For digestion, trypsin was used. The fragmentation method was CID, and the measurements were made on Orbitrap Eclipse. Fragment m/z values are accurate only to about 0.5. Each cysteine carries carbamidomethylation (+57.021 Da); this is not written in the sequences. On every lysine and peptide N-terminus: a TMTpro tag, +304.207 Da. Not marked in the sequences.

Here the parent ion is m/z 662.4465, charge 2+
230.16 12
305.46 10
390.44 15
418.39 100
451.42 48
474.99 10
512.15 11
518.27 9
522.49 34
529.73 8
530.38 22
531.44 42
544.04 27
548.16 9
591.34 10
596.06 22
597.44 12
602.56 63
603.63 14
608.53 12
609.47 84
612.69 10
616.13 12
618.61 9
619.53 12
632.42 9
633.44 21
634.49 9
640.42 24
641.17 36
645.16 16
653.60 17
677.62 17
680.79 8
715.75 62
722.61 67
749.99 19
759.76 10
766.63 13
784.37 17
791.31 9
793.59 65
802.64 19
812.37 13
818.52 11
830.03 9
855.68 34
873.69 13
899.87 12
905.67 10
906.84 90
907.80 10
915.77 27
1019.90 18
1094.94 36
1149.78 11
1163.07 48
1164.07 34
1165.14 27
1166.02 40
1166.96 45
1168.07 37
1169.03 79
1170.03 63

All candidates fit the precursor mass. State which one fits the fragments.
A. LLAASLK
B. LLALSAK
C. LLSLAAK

Answer B: LLALSAK. Matched b and y ions by option: 8 for A, 12 for B and 9 for C.

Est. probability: 99%
Peak identities: 390.44 = a1, 418.39 = b1, 451.42 = y1, 522.49 = y2, 531.44 = b2, 602.56 = b3, 603.63 = b3 iso1, 609.47 = y3, 653.60 = prec-H2O++, 715.75 = b4, 722.61 = y4, 793.59 = y5, 802.64 = b5, 855.68 = b6-H2O, 873.69 = b6, 906.84 = y6, 907.80 = y6 iso1